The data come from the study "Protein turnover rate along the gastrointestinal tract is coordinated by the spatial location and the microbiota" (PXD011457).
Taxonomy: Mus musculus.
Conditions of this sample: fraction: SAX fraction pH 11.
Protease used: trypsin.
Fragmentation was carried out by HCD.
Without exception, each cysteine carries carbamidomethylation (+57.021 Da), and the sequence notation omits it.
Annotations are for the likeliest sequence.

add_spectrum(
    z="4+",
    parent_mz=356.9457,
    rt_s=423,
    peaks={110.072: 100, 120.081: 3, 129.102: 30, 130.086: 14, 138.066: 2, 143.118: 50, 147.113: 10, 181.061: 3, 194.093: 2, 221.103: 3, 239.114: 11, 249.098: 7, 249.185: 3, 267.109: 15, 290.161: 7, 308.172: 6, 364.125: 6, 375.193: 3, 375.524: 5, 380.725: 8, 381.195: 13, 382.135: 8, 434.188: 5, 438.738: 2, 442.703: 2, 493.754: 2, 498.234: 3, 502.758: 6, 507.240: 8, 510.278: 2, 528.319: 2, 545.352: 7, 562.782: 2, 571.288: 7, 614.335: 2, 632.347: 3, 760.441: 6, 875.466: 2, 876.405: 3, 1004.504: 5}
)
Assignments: 147.113: y1, 545.352: y4, 760.441: y6, 380.725: y6 2+, 875.466: y7, 1004.504: y8, 502.758: y8 2+, 571.288: y9 2+, 381.195: y9 3+, 129.102: y1-H2O, 130.086: y1-NH3, 528.319: y4-NH3, 493.754: y8-H2O 2+, 143.118: a2, 239.114: int(HE-CO), 249.098: int(HE-H2O), 267.109: int(HE), 308.172: int(GIH), 364.125: int(HED-H2O), 382.135: int(HED), 110.072: immonium H
Hits:
- LGIHEDSQNRKK, 99%
Modified residues: none; Chemical formula: C59H101N21O20; Monoisotopic mass: 1423.7532 Da; Matched intensity: 83%; Bond coverage: 6 of 11; From protein: Heat shock protein HSP 90-alpha (Hsp90aa1, P07901); Organism: Mus musculus